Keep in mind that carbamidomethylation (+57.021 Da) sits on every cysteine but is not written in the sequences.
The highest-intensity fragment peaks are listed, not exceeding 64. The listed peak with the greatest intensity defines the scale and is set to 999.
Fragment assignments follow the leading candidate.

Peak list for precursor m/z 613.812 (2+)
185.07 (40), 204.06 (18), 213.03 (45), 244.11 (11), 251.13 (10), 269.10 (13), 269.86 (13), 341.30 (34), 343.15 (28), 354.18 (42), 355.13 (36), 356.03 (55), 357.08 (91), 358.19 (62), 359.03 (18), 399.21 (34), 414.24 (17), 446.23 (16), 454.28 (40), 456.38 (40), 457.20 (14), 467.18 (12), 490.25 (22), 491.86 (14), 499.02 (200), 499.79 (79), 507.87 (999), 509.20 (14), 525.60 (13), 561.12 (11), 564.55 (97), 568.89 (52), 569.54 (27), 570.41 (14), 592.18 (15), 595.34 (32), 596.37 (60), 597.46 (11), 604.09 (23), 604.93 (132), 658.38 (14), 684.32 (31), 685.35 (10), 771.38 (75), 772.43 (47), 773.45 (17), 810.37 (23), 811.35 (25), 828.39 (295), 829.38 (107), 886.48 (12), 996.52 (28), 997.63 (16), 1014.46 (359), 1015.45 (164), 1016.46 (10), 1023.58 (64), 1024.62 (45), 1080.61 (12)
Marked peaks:
341.30,y_3
454.28,y_4
684.32,y_6
771.38,y_7
828.39,y_8
1014.46,y_9
507.87,y_9^2
564.55,y_10^2
213.03,b_2
399.21,b_3
456.38,b_4
1023.58,b_9
810.37,y_8-18
811.35,y_8-17
996.52,y_9-18
499.02,y_9-18^2
185.07,a_2
604.93,precursor-18^2
457.20,b_4 M+1
685.35,y_6 M+1
772.43,y_7 M+1
829.38,y_8 M+1
997.63,y_9-18 M+1
1015.45,y_9 M+1
1024.62,b_9 M+1
Ranked matches:
  VLWGSDDLHGK 0.99
Matched intensity: 77%; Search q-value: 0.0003; Order not fixed by the main ion series: G10-K11

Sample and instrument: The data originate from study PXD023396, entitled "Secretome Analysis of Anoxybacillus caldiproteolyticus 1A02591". The sample was sourced from Thermaerobacillus caldiproteolyticus. Protein digestion was performed with trypsin. Fragmentation was carried out by CID, with LTQ Orbitrap Elite as the instrument. MS2 resolution: low (0.5 m/z tolerance).